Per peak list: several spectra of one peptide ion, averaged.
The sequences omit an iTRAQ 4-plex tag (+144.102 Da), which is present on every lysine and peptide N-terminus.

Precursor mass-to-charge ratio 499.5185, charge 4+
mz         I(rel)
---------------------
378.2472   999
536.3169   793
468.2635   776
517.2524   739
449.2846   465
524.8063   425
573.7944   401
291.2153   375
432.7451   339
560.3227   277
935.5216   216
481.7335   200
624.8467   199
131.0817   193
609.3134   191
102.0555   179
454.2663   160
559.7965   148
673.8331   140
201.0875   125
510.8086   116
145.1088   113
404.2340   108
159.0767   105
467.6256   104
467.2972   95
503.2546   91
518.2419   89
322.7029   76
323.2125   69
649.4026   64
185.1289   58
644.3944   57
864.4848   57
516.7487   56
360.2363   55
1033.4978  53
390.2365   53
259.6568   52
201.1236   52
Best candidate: KTGS[Phospho]YGALAEISASK [70%]; KT[Phospho]GSYGALAEISASK [30%]
Positional isomers that this scan does not fully resolve.
Taxon: Mus musculus
What each peak is (top candidate): 291.2153 -> y1 +K; 378.2472 -> y2 +S; 449.2846 -> y3 +A; 536.3169 -> y4 +S; 649.4026 -> y5 +I; 481.7335 -> b6++; 1033.4978 -> b7 +A; 517.2524 -> b7++; 573.7944 -> b8++ +L; 609.3134 -> b9++ +A; 673.8331 -> b10++ +E; 360.2363 -> y2-H2O; 259.6568 -> y4-H2O++; 644.3944 -> b4-H3PO4; 322.7029 -> b4-H3PO4++; 404.2340 -> b5-H3PO4++; 864.4848 -> b6-H3PO4; 432.7451 -> b6-H3PO4++; 935.5216 -> b7-H3PO4; 468.2635 -> b7-H3PO4++; 524.8063 -> b8-H3PO4++; 560.3227 -> b9-H3PO4++; 624.8467 -> b10-H3PO4++; 131.0817 -> int(TG-CO); 159.0767 -> int(TG); 185.1289 -> int(AL); 201.0875 -> int(AE); 201.1236 -> int(IS); 102.0555 -> imm. E; 145.1088 -> cleaved tag

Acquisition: Derived from Mus musculus. Dissociation method: HCD.